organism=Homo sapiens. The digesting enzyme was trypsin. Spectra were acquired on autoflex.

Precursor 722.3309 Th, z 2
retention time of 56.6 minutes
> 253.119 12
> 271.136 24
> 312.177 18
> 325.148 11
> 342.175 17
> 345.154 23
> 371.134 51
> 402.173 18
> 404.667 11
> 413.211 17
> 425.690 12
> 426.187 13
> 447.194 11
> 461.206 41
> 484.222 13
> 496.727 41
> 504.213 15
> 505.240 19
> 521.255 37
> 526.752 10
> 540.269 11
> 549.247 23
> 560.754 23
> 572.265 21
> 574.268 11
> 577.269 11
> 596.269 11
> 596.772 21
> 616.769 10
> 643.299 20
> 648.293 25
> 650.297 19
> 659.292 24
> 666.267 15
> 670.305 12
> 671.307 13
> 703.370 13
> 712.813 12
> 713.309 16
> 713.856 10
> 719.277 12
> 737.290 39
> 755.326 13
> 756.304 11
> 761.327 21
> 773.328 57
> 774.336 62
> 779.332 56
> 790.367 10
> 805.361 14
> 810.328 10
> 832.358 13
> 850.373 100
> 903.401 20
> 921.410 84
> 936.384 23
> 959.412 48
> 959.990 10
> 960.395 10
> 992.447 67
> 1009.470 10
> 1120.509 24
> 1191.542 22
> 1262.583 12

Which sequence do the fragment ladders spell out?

Precursor m/z 722.3309 at 2+ works out to 1442.647 Da neutral mass.

The b ions, taken from the N-terminus, build up from a proton (1.007):
b ion 345.154: +344.147 = an unassigned stretch
b ion 402.173: +57.019 = G
b ion 549.247: +147.074 = F
b ion 650.297: +101.050 = T
b ion 779.332: +129.035 = E
b ion 850.373: +71.041 = A
b ion 921.410: +71.037 = A
b ion 992.447: +71.037 = A
b ion 1120.509: +128.062 = Q
b ion 1191.542: +71.033 = A
b ion 1262.583: +71.041 = A
Beyond the last b ion, up to the whole peptide (MH+, less water): 163.06 = Y

What the steps support is [344.147]GFTEAAAQAAY; they leave the rest open.

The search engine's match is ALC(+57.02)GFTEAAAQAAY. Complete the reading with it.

The gap of 344.147 is ALC(+57.02), calculated 344.152.
Total: 1442.650 Da calculated, 1442.647 Da from the precursor.

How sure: very high, 99%
Peak labels:
850.373 → b8
921.410 → b9
992.447 → b10
779.332 → b7
521.255 → a5
648.293 → y7-17
1120.509 → b11
549.247 → b5
345.154 → b3
1191.542 → b12
761.327 → b7-18
903.401 → b9-18
650.297 → b6
402.173 → b4
342.175 → int. AAAQ
832.358 → b8-18
1262.583 → b13
253.119 → y2
577.269 → y6-17